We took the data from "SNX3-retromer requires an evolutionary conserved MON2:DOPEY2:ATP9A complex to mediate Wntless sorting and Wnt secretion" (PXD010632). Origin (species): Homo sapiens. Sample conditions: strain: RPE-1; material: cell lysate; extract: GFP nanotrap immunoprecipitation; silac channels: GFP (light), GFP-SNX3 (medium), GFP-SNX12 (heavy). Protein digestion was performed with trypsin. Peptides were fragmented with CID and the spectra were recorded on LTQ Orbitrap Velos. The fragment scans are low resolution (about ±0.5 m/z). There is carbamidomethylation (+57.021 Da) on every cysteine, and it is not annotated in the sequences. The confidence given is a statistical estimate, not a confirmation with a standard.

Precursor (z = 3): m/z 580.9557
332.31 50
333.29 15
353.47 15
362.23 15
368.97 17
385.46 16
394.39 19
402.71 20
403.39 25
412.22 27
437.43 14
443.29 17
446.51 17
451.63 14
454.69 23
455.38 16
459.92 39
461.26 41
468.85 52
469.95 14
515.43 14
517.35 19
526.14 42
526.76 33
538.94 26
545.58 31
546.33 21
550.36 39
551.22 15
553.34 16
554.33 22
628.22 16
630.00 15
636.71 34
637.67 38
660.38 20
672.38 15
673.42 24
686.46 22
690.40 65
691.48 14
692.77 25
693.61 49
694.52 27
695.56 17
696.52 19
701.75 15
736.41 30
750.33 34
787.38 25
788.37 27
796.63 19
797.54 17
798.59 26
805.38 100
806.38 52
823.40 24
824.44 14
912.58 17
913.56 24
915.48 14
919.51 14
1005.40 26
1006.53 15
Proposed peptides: {"K(+8)EHFWSIDQTEFR(+10)": 0.99}
PTMs: a heavy SILAC label on K1 and a heavy SILAC label on R13 | Calculated monoisotopic mass: 1739.8386 Da | Precursor mass error: +3.8 ppm | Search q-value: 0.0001 | Source protein: Myoferlin (MYOF, Q9NZM1) | Measured neutral mass: 1739.845 Da
Peak annotations:
ion	m/z
y2	332.31
y3	461.26
y5	690.40
y6	805.38
y7++	459.92
b4	550.36
b5	736.41
b5++	368.97
b6	823.40
b6++	412.22
b7++	468.85
b8++	526.14
y3-H2O	443.29
y5-H2O	672.38
b4 M+1	551.22
y5 M+1	691.48
y6 M+1	806.38
b6 M+1	824.44